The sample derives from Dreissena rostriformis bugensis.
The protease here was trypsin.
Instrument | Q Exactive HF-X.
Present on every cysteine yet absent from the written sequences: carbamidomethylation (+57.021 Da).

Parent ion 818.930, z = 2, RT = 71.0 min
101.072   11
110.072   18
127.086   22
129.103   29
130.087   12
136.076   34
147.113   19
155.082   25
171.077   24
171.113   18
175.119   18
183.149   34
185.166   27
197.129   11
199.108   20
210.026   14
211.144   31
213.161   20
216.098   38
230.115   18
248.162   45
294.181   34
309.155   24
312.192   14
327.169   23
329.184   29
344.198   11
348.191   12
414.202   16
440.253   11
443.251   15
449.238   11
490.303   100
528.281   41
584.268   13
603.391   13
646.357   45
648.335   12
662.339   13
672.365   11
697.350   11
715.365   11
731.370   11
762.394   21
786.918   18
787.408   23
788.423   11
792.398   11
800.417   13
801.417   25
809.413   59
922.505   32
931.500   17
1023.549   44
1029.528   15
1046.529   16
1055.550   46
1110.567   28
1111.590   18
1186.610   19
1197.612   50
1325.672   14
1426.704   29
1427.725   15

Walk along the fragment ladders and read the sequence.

From precursor m/z 818.930 and charge 2+, the neutral mass comes to 1635.845 Da.

For the y series, read from the C-terminus and start from water plus a proton (19.018):
y1 147.113: +128.095 = K
y2 248.162: +101.049 = T
y ion 646.357: +398.195 = an open gap
y ion 809.413: +163.056 = Y
y ion 922.505: +113.092 = L/I
y ion 1023.549: +101.044 = T
y ion 1110.567: +87.018 = S
y ion 1197.612: +87.045 = S
y ion 1325.672: +128.060 = Q
y ion 1426.704: +101.032 = T
Last y -> MH+ (whole peptide): 210.15 = a mass that would fit L/I + P

b ions read from the N-terminal end; the starting point is a proton (1.007):
b2 211.144: +210.137 = a mass that would fit L/I + P
b3 312.192: +101.048 = T
b4 440.253: +128.061 = Q
b ion 715.365: +275.112 = a mass that would fit F + Q, or K + M(+15.99), or M(+15.99) + Q

Sequence with mass gaps: {210.137}TQSSTLY{398.195}TK. Leu and Ile weigh the same, so both are written L.

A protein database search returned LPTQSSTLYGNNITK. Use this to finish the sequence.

210.137: LP, 210.137 by calculation
398.195: GNNI, 398.191 by calculation
Peptide mass: 1635.847 Da (calculated).

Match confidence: 99%
Labelled peaks: [(147.113, "y1"), (248.162, "y2"), (646.357, "y6"), (809.413, "y7"), (922.505, "y8"), (1023.549, "y9"), (1110.567, "y10"), (1197.612, "y11"), (1325.672, "y12"), (1426.704, "y13"), (762.394, "y14++"), (211.144, "b2"), (312.192, "b3"), (440.253, "b4"), (715.365, "b7"), (129.103, "y1-H2O"), (130.087, "y1-NH3"), (792.398, "y7-NH3"), (294.181, "b3-H2O"), (697.350, "b7-H2O"), (183.149, "a2"), (309.155, "int. PTQ-H2O"), (327.169, "int. PTQ"), (329.184, "int. NIT"), (414.202, "int. PTQS"), (101.072, "imm(Q)"), (136.076, "imm(Y)")]